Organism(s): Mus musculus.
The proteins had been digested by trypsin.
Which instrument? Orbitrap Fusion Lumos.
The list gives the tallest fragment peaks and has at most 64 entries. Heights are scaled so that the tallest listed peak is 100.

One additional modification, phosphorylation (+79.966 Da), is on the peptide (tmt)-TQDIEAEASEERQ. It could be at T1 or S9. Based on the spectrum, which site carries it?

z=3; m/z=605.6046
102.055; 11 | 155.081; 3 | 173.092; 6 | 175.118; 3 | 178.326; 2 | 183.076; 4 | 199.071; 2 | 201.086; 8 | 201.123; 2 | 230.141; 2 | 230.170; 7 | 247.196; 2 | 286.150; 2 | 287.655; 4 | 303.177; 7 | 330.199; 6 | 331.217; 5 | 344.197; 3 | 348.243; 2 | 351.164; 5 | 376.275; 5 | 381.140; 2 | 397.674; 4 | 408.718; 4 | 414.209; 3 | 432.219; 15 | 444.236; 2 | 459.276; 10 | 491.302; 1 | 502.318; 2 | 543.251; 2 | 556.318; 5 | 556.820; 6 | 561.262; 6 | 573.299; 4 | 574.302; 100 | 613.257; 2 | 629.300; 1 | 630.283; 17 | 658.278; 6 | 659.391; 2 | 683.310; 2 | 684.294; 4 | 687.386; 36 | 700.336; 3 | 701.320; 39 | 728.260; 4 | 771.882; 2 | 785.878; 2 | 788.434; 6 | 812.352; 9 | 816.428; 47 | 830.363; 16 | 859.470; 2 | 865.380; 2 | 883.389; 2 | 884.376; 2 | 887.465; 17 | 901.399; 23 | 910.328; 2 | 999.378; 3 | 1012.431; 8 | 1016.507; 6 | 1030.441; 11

The peptide is (tmt)-TQDIEAEAS(ph)EERQ, with the modification on S9. When tested against b3 at 574.302, b4 at 687.386 and b5 at 816.428, the placement at S9 holds and the placement at T1 does not.

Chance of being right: 99%
Ion assignments:
ion	m/z
b3	574.302
b5	816.428
y6-H3PO4	701.320
b4	687.386
y8-H3PO4	901.399
b6	887.465
y5-H3PO4	630.283
y7-H3PO4	830.363
y3	432.219
y9-H3PO4	1030.441
imm E	102.055
b2	459.276
int EA	201.086
tag ion	230.170
y2	303.177
b7	1016.507
int EA-CO	173.092
y4	561.262
a5	788.434
b1	331.217
y6-H3PO4(2+)	351.164
y5	728.260
int EA-H2O	183.076
y8	999.378
y3-H2O	414.209
a6	859.470
b12-H3PO4(2+)	785.878
a4	659.391
y4-H2O	543.251
y2-NH3	286.150
y7-H2O	910.328